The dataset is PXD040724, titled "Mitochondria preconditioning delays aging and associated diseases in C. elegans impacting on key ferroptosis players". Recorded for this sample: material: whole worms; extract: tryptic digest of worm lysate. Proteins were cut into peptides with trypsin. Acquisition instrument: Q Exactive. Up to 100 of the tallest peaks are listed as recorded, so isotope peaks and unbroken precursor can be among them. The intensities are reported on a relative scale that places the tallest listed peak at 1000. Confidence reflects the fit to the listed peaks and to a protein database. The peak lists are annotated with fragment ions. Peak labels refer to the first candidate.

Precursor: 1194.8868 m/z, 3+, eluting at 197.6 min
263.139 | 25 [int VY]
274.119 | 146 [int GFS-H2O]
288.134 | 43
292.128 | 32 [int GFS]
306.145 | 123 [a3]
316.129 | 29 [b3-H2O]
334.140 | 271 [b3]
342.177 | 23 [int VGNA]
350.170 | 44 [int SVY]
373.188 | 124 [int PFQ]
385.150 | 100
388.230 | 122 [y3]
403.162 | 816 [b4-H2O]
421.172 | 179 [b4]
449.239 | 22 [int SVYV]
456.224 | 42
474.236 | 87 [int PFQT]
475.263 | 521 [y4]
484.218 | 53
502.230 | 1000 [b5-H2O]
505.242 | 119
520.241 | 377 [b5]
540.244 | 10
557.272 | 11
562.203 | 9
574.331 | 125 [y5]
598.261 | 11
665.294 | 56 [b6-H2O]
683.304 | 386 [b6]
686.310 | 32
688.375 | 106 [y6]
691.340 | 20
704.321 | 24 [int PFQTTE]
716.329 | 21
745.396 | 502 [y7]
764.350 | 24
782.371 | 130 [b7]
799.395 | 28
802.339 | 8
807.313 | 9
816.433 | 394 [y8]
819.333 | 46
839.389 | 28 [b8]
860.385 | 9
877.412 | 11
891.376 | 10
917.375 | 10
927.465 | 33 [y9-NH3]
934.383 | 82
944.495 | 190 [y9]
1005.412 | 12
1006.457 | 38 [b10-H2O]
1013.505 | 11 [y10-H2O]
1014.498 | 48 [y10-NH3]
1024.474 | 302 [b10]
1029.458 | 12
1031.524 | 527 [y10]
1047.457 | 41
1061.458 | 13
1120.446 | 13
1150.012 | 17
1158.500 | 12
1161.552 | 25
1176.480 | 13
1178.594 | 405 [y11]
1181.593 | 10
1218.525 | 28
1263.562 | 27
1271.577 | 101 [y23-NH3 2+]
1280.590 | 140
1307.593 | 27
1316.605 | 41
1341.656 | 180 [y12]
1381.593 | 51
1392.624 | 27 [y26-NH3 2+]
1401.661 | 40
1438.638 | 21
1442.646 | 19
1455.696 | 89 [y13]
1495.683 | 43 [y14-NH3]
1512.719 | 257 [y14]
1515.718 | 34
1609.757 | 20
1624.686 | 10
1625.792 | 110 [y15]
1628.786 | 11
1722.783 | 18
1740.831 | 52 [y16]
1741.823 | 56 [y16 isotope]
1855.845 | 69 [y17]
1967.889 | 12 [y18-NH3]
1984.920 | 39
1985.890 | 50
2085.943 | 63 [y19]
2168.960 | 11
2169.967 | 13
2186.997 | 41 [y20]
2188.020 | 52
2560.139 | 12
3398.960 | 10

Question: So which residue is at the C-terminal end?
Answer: R = arginine.

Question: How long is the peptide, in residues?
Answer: Residue count: 33.

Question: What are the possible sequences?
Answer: [+42.0106]-SGFSVYVGNAPFQTTEDDLGNYFSQAGNVSNVR (firm)

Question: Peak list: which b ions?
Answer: b3, b4, b5, b6, b7, b8 and b10.

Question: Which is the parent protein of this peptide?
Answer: RRM domain-containing protein (rbm-3.2, O45713), residues 2 to 34.